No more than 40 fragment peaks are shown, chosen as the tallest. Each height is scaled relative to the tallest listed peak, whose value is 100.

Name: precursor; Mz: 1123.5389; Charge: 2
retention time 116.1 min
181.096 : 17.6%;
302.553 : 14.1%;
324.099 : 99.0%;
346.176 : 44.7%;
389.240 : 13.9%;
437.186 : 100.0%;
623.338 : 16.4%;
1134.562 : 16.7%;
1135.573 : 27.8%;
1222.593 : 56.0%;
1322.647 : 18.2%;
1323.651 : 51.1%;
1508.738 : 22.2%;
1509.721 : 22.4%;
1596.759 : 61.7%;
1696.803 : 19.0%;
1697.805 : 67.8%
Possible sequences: {"YC[Carbamidomethyl]LITSWTSGPELDAYIEK": 0.90}
Molecular formula: C102H152N22O33S | Monoisotopic mass: 2245.0613 Da | Error: +0.9 ppm | Matched intensity: 42% | Backbone bonds with an ion: 7 of 18
Assignments: [(437.186, "b(3)"), (324.099, "b(2)"), (1696.803, "y(15)"), (1322.647, "y(12)"), (1134.562, "y(10)"), (623.338, "y(5)"), (389.240, "y(3)")]

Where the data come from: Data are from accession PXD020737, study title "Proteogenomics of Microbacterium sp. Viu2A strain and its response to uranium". This sample is of Microbacterium sp. origin. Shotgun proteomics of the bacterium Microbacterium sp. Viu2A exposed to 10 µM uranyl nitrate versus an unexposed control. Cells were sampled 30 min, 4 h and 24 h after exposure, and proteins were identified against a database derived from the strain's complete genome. The protease used was trypsin. Data acquired on Q Exactive HF.